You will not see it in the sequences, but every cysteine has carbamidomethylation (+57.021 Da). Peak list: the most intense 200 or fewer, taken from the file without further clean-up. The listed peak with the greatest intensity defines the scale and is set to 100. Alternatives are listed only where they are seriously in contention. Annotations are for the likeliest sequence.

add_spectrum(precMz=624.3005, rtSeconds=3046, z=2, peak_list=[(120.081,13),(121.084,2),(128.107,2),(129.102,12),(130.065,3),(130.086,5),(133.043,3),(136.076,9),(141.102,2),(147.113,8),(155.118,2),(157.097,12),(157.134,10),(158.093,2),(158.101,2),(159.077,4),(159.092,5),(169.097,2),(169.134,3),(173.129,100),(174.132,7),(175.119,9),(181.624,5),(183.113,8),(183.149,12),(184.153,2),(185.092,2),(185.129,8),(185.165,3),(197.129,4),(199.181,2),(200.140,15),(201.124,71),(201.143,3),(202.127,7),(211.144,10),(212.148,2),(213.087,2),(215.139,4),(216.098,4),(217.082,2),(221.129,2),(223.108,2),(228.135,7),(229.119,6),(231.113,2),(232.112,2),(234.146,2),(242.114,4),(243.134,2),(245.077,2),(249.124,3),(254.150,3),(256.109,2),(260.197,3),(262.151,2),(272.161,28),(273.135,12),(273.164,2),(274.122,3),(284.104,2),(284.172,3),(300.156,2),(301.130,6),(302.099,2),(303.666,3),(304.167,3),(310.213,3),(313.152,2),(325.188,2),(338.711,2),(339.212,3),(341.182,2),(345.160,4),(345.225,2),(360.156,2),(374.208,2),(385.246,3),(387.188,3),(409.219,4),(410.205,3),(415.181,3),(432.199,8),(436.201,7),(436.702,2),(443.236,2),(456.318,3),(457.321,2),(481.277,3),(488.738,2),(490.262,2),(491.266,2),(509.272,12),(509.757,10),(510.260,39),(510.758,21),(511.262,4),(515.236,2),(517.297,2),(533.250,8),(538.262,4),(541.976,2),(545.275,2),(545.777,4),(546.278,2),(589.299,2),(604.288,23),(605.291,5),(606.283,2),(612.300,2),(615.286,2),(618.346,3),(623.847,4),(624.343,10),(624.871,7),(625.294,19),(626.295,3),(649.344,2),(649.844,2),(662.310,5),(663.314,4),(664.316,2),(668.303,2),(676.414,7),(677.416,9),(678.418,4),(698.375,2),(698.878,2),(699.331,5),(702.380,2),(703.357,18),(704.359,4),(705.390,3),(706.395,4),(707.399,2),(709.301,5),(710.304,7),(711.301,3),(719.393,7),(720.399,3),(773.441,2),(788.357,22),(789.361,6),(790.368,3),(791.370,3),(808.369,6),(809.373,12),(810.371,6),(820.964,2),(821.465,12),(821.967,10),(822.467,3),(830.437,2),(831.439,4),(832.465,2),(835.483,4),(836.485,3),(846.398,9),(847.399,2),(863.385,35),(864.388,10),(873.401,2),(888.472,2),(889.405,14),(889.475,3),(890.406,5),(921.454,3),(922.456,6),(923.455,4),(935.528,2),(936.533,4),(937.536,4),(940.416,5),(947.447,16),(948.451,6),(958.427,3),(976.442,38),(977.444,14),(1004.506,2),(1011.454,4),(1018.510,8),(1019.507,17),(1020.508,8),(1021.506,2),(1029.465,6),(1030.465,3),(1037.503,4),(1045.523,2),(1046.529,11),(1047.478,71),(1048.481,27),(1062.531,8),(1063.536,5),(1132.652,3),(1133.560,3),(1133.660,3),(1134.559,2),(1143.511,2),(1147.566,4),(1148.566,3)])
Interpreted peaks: 175.119 = y1; 262.151 = y2; 409.219 = y3; 538.262 = y4; 313.152 = y5^2; 788.357 = y6; 889.405 = y7; 976.442 = y8; 1047.478 = y9; 201.124 = b2; 272.161 = b3; 158.093 = y1-NH3; 436.201 = y7-H2O^2; 958.427 = y8-H2O; 1029.465 = y9-H2O; 515.236 = y9-H2O^2; 183.113 = b2-H2O; 254.150 = b3-H2O; 341.182 = b4-H2O; 173.129 = a2; 159.077 = int AS; 217.082 = int SE; 120.081 = immonium F; 136.076 = immonium Y; 121.084 = immonium F+i; 174.132 = a2+i; 202.127 = b2+i; 273.164 = b3+i; 436.702 = y7-H2O^2+i; 789.361 = y6+i; 790.368 = y6+2i; 791.370 = y6+3i; 890.406 = y7+i; 977.444 = y8+i; 1030.465 = y9-H2O+i; 1048.481 = y9+i
Putative peptide: SIASTYSEFSR
ID confidence: 0.99
Chemical formula: C54H82N14O20
Calculated mass: 1246.5830 Da
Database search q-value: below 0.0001
Source protein: Protein regulator of cytokinesis 1 (Prc1, A0A8C2M2Q3)
Residues: 574-584
Likely interfering peptide: LADDLTTLQEK, 2+, precursor 623.83. Ions: 147.113 = y1; 185.129 = b2; 300.156 = b3; 415.181 = b4; 517.297 = y4; 618.346 = y5; 719.393 = y6; 1062.531 = y9

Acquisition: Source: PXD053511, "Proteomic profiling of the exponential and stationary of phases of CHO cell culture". The origin of the sample is Cricetulus griseus. Proteins were subjected to digestion with trypsin. Precursors were fragmented using HCD; instrument: Orbitrap Eclipse.